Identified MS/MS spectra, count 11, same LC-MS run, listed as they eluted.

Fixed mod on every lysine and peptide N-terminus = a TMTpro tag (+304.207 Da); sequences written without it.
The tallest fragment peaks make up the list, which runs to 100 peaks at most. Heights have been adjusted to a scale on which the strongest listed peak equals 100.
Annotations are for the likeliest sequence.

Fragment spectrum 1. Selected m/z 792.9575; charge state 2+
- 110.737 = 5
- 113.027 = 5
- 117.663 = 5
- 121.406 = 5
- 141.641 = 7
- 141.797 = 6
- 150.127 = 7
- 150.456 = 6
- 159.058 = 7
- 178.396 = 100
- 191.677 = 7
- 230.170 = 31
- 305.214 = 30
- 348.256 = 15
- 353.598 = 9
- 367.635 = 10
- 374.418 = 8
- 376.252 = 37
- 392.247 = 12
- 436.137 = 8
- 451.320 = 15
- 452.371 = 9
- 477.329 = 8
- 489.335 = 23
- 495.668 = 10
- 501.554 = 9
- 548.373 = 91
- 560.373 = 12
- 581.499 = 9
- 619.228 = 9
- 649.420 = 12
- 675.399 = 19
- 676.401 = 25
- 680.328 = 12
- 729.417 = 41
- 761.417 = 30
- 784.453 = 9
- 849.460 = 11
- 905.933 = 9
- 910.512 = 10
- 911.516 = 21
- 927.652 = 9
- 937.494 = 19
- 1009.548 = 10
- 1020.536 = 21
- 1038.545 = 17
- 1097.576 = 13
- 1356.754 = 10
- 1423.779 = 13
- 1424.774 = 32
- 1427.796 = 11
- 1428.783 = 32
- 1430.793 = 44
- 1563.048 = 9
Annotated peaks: [(451.320, "y1"), (548.373, "y2"), (649.420, "y3"), (910.512, "y6"), (376.252, "b1"), (489.335, "b2"), (560.373, "b3"), (675.399, "b4"), (849.460, "b6"), (348.256, "a1"), (305.214, "intact tag")]
Interpretation: ALADSSSTPK
Probability: 99%

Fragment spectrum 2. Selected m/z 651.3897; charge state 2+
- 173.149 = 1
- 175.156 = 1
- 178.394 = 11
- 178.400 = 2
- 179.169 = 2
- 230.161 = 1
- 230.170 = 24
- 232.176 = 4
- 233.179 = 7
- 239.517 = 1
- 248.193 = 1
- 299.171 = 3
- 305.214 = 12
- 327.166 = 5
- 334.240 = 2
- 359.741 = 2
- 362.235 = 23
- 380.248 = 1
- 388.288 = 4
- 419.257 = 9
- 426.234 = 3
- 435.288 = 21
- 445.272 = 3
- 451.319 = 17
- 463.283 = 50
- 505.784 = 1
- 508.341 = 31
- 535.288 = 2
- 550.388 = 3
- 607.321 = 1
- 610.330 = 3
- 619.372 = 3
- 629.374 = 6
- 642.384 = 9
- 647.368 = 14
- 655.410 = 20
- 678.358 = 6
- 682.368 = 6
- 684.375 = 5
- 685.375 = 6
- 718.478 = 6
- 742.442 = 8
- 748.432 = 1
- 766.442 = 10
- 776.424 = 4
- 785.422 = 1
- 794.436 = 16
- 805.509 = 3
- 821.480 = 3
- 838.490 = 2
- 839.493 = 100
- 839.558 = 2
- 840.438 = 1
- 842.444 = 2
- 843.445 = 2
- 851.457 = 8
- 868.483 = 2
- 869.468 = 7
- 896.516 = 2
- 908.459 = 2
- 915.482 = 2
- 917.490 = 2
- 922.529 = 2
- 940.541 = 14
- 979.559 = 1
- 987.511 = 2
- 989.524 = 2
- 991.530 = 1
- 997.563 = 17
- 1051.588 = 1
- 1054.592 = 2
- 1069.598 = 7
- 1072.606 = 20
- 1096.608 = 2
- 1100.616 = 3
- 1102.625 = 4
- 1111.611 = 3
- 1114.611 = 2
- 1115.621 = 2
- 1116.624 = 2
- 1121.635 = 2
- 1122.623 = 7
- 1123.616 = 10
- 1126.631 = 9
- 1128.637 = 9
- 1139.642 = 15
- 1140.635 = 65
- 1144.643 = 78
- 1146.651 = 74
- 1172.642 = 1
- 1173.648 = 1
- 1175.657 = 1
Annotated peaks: [(451.319, "y1"), (508.341, "y2"), (655.410, "y3"), (742.442, "y4"), (839.493, "y5"), (940.541, "y6"), (362.235, "b1"), (463.283, "b2"), (647.368, "b4"), (794.436, "b5"), (851.457, "b6"), (821.480, "y5-18"), (922.529, "y6-18"), (445.272, "b2-18"), (776.424, "b5-18"), (334.240, "a1"), (435.288, "a2"), (619.372, "a4"), (766.442, "a5"), (642.384, "p-18^2"), (305.214, "intact tag")]
Interpretation: GTPSFGK
Probability: 99%

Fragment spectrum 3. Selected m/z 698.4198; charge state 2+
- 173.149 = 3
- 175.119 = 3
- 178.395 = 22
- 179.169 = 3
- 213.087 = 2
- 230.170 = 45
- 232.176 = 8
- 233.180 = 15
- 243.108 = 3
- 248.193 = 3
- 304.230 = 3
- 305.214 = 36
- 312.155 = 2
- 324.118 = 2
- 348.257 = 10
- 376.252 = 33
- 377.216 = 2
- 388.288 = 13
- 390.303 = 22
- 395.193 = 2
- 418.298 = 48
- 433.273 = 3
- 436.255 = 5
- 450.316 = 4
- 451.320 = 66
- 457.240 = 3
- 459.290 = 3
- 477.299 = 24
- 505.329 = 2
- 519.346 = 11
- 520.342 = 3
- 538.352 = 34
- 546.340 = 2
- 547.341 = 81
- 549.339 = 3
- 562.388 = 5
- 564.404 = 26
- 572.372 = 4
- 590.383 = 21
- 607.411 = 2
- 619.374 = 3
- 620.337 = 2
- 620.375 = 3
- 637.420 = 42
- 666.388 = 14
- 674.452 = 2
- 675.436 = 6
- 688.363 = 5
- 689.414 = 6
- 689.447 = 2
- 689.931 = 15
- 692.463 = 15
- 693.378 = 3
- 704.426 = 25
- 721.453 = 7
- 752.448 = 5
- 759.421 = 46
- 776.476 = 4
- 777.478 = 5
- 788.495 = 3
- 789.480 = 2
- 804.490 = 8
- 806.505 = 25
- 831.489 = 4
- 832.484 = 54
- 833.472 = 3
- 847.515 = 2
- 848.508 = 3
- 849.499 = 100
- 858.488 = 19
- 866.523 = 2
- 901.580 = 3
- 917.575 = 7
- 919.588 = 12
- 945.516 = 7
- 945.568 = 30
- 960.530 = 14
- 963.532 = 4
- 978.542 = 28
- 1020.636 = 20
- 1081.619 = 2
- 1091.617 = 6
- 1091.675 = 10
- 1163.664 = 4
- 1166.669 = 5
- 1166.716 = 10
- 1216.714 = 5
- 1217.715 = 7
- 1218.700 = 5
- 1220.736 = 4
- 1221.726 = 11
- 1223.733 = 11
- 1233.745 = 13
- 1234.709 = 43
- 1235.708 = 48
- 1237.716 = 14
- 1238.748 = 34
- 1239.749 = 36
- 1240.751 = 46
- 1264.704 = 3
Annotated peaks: [(451.320, "y1"), (538.352, "y2"), (637.420, "y3"), (752.448, "y4"), (849.499, "y5"), (978.542, "y6"), (418.298, "b1"), (547.341, "b2"), (759.421, "b4"), (858.488, "b5"), (945.516, "b6"), (520.342, "y2-18"), (831.489, "y5-18"), (960.530, "y6-18"), (390.303, "a1"), (519.346, "a2"), (689.414, "p-18^2"), (213.087, "int PD"), (312.155, "int PDV"), (305.214, "intact tag")]
Interpretation: LEPDVSK
Probability: 99%

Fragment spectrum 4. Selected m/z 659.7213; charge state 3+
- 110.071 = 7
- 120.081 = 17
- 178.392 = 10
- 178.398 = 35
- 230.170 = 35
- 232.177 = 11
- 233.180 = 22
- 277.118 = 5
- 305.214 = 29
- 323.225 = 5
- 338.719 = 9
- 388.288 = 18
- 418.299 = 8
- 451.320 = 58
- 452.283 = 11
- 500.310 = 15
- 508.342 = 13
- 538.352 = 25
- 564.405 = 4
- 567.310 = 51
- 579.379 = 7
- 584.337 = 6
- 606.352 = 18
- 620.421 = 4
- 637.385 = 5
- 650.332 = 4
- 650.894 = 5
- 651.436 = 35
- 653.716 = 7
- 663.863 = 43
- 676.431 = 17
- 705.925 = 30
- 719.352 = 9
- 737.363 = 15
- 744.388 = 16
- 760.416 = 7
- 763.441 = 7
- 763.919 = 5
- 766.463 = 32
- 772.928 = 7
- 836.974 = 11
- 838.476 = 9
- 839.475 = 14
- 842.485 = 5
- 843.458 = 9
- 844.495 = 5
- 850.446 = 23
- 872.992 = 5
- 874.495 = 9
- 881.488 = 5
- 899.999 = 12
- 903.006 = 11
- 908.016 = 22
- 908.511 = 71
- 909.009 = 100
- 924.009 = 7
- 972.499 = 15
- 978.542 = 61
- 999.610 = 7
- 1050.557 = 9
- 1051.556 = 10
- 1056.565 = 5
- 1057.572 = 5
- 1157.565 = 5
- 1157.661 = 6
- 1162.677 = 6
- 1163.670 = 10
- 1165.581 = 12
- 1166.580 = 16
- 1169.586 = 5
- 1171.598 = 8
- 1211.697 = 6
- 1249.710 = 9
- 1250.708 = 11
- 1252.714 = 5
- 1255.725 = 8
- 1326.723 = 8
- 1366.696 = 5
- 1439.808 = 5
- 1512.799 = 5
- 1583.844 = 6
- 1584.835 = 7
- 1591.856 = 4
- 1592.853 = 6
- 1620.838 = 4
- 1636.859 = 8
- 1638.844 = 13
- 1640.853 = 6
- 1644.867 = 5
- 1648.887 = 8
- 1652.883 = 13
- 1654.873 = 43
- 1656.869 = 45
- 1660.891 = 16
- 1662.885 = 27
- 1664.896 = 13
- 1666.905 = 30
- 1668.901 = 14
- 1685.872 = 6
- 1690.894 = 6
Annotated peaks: [(451.320, "y1"), (538.352, "y2"), (651.436, "y3"), (766.463, "y4"), (881.488, "y5"), (978.542, "y6"), (705.925, "y7^2"), (763.441, "y8^2"), (452.283, "b1"), (567.310, "b2"), (999.610, "b3"), (500.310, "b3^2"), (1211.697, "b5"), (606.352, "b5^2"), (1326.723, "b6"), (663.863, "b6^2"), (1439.808, "b7"), (763.919, "b8^2"), (653.716, "p-18^3"), (760.416, "int DKPD"), (120.081, "F immonium"), (305.214, "intact tag")]
Interpretation: FDKPDDLSK
Probability: 99%

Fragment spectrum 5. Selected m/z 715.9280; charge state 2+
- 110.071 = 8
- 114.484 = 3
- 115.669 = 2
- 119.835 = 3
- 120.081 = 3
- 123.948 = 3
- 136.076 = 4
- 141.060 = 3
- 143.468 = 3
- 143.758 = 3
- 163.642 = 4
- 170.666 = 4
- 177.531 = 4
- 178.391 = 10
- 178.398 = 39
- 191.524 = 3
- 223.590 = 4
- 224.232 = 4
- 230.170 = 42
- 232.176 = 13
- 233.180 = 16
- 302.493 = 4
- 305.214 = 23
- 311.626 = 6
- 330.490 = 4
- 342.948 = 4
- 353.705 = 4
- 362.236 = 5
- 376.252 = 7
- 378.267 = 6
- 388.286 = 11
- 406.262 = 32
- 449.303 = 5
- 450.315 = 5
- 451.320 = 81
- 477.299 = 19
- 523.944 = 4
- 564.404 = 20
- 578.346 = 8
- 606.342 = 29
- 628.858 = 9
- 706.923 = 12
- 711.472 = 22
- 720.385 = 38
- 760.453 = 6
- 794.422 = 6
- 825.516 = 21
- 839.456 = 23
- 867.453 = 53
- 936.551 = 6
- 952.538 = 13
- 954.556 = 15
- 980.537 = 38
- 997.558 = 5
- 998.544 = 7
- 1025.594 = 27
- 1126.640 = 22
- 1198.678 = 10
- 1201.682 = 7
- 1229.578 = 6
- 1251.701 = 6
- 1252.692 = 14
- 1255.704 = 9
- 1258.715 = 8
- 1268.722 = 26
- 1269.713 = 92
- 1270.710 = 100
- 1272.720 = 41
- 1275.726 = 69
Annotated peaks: [(451.320, "y1"), (564.404, "y2"), (711.472, "y3"), (825.516, "y4"), (954.556, "y5"), (1025.594, "y6"), (406.262, "b1"), (477.299, "b2"), (606.342, "b3"), (720.385, "b4"), (867.453, "b5"), (980.537, "b6"), (936.551, "y5-18"), (378.267, "a1"), (449.303, "a2"), (578.346, "a3"), (839.456, "a5"), (952.538, "a6"), (706.923, "p-18^2"), (120.081, "F immonium"), (305.214, "intact tag")]
Interpretation: TAENFLK
Probability: 99%

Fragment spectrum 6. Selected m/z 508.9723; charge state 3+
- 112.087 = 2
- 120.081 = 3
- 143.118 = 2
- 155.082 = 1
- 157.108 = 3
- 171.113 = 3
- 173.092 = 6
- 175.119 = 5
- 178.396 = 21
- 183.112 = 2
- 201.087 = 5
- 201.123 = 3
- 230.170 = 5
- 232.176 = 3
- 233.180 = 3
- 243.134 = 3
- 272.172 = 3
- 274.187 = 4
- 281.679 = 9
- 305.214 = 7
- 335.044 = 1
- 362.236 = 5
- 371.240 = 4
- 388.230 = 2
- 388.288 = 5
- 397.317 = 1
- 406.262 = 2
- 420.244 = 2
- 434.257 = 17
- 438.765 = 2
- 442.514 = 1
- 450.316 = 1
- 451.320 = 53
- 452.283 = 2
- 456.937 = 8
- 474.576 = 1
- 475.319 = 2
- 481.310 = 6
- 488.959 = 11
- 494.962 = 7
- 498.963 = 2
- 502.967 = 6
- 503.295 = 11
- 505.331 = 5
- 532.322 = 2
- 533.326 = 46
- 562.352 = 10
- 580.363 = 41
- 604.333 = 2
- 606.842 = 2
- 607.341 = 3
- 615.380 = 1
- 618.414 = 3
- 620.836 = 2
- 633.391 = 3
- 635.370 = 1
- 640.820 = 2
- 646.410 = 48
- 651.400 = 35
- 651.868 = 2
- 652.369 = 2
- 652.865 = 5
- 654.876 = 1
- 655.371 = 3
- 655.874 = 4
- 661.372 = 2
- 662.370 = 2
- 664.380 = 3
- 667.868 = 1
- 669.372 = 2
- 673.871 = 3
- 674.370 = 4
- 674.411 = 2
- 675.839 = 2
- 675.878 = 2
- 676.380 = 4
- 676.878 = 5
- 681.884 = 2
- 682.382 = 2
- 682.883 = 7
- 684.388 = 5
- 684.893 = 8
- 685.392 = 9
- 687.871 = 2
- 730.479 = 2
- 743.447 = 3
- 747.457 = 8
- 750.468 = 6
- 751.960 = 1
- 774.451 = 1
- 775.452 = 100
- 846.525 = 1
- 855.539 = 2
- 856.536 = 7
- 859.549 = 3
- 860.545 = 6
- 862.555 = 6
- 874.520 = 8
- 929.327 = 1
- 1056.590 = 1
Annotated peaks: [(451.320, "y1"), (580.363, "y2"), (651.400, "y3"), (750.468, "y4"), (434.257, "b1"), (533.326, "b2"), (646.410, "b3"), (775.452, "b4"), (874.520, "b5"), (562.352, "y2-18"), (281.679, "y2-18^2"), (633.391, "y3-18"), (1056.590, "b7-18"), (406.262, "a1"), (505.331, "a2"), (618.414, "a3"), (747.457, "a4"), (846.525, "a5"), (143.118, "int VA-28"), (171.113, "int VA"), (173.092, "int AE-28"), (201.087, "int AE"), (243.134, "int LE"), (305.214, "intact tag")]
Interpretation: EVLEVAEK
Probability: 90%

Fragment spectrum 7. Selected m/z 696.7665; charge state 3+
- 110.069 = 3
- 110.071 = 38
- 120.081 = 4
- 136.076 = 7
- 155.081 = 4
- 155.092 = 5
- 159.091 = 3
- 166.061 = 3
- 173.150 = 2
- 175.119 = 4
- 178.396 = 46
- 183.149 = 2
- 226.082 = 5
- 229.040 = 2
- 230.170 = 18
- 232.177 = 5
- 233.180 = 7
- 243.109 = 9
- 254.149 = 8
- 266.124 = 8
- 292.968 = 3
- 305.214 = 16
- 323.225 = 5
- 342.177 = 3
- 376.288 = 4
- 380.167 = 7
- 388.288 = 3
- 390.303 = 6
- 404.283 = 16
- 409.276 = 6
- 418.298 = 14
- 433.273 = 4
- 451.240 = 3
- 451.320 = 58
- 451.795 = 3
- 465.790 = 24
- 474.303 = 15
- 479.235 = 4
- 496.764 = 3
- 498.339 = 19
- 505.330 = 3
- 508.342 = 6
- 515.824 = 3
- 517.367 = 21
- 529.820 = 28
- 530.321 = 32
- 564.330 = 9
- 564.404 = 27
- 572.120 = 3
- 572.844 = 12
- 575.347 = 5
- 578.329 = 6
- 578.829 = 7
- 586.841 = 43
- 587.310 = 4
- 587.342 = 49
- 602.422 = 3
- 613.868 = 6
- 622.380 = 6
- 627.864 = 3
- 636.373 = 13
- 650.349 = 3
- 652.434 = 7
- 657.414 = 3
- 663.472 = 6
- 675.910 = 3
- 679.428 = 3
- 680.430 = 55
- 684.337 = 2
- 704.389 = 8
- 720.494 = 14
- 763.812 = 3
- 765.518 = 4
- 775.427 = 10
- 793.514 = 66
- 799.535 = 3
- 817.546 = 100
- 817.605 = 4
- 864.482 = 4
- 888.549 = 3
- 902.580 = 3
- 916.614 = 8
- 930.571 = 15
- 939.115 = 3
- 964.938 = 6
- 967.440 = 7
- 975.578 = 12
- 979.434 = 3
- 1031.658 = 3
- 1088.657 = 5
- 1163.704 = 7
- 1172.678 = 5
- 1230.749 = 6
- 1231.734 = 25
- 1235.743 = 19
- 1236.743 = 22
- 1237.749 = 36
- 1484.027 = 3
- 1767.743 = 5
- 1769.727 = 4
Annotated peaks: [(451.320, "y1"), (564.404, "y2"), (663.472, "y3"), (720.494, "y4"), (817.546, "y5"), (409.276, "y5^2"), (916.614, "y6"), (404.283, "b1"), (517.367, "b2"), (680.430, "b3"), (793.514, "b4"), (930.571, "b5"), (465.790, "b5^2"), (529.820, "b6^2"), (1172.678, "b7"), (586.841, "b7^2"), (636.373, "b8^2"), (578.329, "b7-17^2"), (627.864, "b8-17^2"), (376.288, "a1"), (652.434, "a3"), (765.518, "a4"), (902.580, "a5"), (155.081, "int PG"), (243.109, "int QN"), (254.149, "int VPG"), (266.124, "int HQ"), (342.177, "int QNV"), (380.167, "int HQN"), (479.235, "int HQNV"), (110.071, "H immonium"), (136.076, "Y immonium"), (305.214, "intact tag"), (530.321, "b6^2 iso1"), (578.829, "b7-17^2 iso1"), (587.342, "b7^2 iso1")]
Interpretation: VLYIHQNVPGVLK
Probability: 99%

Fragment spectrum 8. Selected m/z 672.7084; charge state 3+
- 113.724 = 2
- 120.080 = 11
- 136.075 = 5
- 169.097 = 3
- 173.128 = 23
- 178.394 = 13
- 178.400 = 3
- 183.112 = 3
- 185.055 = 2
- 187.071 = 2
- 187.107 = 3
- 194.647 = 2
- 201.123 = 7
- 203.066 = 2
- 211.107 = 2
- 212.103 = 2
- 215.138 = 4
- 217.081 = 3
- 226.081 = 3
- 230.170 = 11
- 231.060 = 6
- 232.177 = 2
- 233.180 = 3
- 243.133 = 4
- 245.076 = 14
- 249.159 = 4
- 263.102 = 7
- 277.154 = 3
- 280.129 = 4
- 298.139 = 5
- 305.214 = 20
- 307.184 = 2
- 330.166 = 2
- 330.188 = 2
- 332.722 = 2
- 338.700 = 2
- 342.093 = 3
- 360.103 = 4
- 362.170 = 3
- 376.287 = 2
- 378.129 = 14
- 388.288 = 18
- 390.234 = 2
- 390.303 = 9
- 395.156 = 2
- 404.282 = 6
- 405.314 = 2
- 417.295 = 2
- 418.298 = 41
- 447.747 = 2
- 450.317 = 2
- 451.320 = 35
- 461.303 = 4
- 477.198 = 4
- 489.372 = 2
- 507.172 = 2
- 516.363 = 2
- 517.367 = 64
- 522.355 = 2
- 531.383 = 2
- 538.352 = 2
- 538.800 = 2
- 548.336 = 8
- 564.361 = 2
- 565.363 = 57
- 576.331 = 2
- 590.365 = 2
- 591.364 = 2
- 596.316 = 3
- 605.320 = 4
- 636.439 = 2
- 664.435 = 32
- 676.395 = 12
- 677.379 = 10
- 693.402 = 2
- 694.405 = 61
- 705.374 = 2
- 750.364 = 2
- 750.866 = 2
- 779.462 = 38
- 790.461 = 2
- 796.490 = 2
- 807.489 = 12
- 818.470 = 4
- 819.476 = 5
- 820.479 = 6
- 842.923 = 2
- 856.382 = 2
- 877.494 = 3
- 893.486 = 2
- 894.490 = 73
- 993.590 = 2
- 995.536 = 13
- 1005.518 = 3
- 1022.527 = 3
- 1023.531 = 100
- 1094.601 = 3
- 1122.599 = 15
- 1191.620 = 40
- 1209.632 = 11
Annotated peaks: [(451.320, "y1"), (565.363, "y2"), (694.405, "y3"), (807.489, "y4"), (993.590, "y6"), (418.298, "b1"), (517.367, "b2"), (664.435, "b3"), (779.462, "b4"), (894.490, "b5"), (1023.531, "b6"), (1122.599, "b7"), (1209.632, "b8"), (548.336, "y2-17"), (676.395, "y3-18"), (677.379, "y3-17"), (338.700, "y3-18^2"), (790.461, "y4-17"), (877.494, "y5-17"), (1005.518, "b6-18"), (1191.620, "b8-18"), (390.303, "a1"), (489.372, "a2"), (636.439, "a3"), (995.536, "a6"), (1094.601, "a7"), (169.097, "int VS-18"), (173.128, "int SI-28"), (183.112, "int SI-18"), (187.107, "int VS"), (201.123, "int SI"), (203.066, "int DD-28"), (215.138, "int IE-28"), (217.081, "int DE-28"), (231.060, "int DD"), (243.133, "int IE"), (245.076, "int DE"), (263.102, "int FD"), (330.166, "int SIE"), (342.093, "int DDE-18"), (360.103, "int DDE"), (362.170, "int VFD"), (378.129, "int FDD"), (477.198, "int VFDD"), (507.172, "int FDDE"), (120.080, "F immonium"), (305.214, "intact tag")]
Interpretation: IVFDDEVSIENK
Probability: 99%

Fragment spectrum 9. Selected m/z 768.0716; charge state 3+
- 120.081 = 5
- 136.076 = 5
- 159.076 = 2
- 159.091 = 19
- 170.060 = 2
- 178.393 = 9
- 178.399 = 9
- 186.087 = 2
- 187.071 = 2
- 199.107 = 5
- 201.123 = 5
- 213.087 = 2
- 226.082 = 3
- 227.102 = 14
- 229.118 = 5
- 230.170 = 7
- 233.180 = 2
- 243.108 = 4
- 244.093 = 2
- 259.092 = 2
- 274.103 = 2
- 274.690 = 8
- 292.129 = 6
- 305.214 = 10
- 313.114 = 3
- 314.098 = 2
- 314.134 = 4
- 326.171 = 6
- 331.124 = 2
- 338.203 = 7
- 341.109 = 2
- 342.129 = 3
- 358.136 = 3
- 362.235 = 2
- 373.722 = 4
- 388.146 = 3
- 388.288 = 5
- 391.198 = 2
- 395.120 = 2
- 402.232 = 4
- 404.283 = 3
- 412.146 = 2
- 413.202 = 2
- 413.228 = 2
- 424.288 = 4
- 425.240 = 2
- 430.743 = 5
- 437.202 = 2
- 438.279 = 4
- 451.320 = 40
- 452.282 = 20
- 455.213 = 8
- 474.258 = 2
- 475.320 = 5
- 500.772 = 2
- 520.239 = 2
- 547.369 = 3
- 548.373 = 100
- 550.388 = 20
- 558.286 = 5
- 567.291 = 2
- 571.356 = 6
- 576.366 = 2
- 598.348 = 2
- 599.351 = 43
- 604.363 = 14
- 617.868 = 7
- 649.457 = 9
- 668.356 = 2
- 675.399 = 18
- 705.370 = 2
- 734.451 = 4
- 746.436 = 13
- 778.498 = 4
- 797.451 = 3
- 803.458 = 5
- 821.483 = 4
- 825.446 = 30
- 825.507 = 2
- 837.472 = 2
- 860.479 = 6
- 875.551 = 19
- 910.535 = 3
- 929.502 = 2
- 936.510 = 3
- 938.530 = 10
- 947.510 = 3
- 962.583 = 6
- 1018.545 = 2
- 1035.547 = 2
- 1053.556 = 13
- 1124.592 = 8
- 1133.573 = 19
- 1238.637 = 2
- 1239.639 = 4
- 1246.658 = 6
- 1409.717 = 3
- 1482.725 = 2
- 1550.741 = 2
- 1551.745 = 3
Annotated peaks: [(451.320, "y1"), (548.373, "y2"), (274.690, "y2^2"), (734.451, "y3"), (821.483, "y4"), (936.510, "y5"), (452.282, "b1"), (599.351, "b2"), (825.446, "b4"), (938.530, "b5"), (1053.556, "b6"), (1124.592, "b7"), (1238.637, "b8"), (1035.547, "b6-18"), (1550.741, "b11-18"), (424.288, "a1"), (571.356, "a2"), (797.451, "a4"), (910.535, "a5"), (159.076, "int DA-28"), (186.087, "int AN"), (187.071, "int DA"), (199.107, "int PE-28"), (201.123, "int ID-28"), (227.102, "int PE"), (229.118, "int ID"), (243.108, "int NQ"), (244.093, "int QD"), (313.114, "int QDS-18"), (331.124, "int QDS"), (358.136, "int NQD"), (455.213, "int PEID"), (120.081, "F immonium"), (159.091, "W immonium"), (305.214, "intact tag")]
Interpretation: FFPEIDANQDSWPK
Probability: 99%

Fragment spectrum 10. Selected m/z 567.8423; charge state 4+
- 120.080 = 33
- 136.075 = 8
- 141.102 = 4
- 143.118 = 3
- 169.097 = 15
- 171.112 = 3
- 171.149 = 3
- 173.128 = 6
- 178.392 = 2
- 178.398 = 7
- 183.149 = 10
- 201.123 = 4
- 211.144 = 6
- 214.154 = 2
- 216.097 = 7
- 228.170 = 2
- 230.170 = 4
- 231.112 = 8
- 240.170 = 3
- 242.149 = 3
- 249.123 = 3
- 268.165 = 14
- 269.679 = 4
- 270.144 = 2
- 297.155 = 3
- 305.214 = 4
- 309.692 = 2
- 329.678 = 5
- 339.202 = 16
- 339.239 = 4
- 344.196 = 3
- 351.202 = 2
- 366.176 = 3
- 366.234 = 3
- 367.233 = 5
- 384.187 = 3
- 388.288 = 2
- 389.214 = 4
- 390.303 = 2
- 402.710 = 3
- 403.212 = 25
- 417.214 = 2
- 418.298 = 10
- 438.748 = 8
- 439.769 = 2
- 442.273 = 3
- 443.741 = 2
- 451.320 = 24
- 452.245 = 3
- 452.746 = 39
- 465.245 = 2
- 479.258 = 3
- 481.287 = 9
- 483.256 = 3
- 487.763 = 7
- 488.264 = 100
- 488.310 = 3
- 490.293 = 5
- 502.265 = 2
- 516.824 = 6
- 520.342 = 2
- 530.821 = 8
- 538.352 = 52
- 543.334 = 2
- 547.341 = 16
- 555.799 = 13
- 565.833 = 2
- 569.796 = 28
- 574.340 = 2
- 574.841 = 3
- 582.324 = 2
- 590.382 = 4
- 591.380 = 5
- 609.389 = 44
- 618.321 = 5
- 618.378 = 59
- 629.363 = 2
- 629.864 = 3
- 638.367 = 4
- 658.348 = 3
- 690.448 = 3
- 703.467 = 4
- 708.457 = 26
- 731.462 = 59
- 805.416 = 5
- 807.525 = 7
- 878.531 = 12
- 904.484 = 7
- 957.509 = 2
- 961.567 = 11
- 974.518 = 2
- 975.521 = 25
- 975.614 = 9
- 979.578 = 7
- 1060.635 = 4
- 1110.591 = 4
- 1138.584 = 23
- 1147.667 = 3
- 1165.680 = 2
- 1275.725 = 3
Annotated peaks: [(451.320, "y1"), (538.352, "y2"), (269.679, "y2^2"), (609.389, "y3"), (708.457, "y4"), (807.525, "y5"), (975.614, "y7"), (488.310, "y7^2"), (418.298, "b1"), (547.341, "b2"), (618.378, "b3"), (731.462, "b4"), (878.531, "b5"), (979.578, "b6"), (1165.680, "b8"), (520.342, "y2-18"), (591.380, "y3-18"), (690.448, "y4-18"), (543.334, "y8-18^2"), (961.567, "b6-18"), (1060.635, "b7-18"), (1147.667, "b8-18"), (1275.725, "b9-18"), (390.303, "a1"), (590.382, "a3"), (703.467, "a4"), (141.102, "int PA-28"), (143.118, "int AV-28"), (169.097, "int PA"), (171.112, "int AV"), (173.128, "int TV-28"), (201.123, "int TV"), (216.097, "int SQ"), (231.112, "int FT-18"), (249.123, "int FT"), (268.165, "int PAV"), (297.155, "int QPA"), (367.233, "int PAVV"), (384.187, "int SQPA"), (120.080, "F immonium"), (305.214, "intact tag")]
Interpretation: IEALFTVSQPAVVASK
Probability: 99%

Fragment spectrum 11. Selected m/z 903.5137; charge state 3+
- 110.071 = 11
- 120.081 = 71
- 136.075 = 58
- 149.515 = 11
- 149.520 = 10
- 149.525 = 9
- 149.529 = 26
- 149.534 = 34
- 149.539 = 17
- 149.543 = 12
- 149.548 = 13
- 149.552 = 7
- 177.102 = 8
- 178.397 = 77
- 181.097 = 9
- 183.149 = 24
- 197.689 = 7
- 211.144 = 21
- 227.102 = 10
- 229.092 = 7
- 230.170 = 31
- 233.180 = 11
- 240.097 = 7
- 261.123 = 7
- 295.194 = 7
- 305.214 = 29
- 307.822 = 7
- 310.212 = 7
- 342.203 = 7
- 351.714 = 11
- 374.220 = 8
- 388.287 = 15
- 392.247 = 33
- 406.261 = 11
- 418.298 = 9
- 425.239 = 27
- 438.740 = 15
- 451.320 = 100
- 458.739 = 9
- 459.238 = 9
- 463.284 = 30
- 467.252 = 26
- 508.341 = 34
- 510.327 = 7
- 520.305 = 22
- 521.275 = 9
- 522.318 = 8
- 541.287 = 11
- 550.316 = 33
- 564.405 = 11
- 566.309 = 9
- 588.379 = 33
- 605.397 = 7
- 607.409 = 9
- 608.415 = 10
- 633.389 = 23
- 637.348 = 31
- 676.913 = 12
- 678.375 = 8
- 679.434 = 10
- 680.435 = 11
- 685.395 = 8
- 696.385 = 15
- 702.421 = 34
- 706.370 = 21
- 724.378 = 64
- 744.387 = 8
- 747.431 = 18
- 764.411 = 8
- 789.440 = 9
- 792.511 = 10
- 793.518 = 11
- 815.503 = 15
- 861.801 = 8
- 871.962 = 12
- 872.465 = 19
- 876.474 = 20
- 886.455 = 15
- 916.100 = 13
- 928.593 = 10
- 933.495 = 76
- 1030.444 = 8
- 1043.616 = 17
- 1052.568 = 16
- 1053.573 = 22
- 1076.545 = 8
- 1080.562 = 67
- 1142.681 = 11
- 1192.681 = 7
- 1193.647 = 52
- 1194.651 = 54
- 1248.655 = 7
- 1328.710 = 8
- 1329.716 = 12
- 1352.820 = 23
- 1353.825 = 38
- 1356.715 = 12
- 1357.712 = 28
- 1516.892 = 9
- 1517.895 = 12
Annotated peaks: [(451.320, "y1"), (588.379, "y2"), (702.421, "y3"), (351.714, "y3^2"), (815.503, "y4"), (928.593, "y5"), (1043.616, "y6"), (1142.681, "y7"), (1352.820, "y9"), (676.913, "y9^2"), (406.261, "b1"), (520.305, "b2"), (633.389, "b3"), (747.431, "b4"), (876.474, "b5"), (933.495, "b6"), (1080.562, "b7"), (1193.647, "b8"), (1356.715, "b9"), (685.395, "y3-17"), (605.397, "a3"), (1052.568, "a7"), (1328.710, "a9"), (310.212, "int PIV"), (342.203, "int DLL"), (425.239, "int PIVD"), (521.275, "int FLYP"), (110.071, "H immonium"), (120.081, "F immonium"), (136.075, "Y immonium"), (305.214, "intact tag"), (1194.651, "b8 iso1"), (1329.716, "a9 iso1")]
Interpretation: TNLNEGFLYPIVDLLNHK
Probability: 99%

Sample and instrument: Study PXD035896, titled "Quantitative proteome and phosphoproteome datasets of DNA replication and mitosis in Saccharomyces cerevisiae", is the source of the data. The specimen is from Saccharomyces cerevisiae. The study profiles proteome and phosphoproteome changes during S-phase progression and mitotic arrest in budding yeast. Triplicate cultures were synchronized in G1 with alpha factor and released into fresh medium (harvested at 30 and 40 min, early and late S-phase) or into nocodazole (harvested at 90 min, mitotic arrest). Samples were multiplexed with TMT isobaric tags. Sample details: strain: W303; material: cells; genotype: wild type; medium: YEPD (yeast extract, peptone, glucose); method: TMT isobaric labelling. enzyme=trypsin. The fragmentation method was HCD.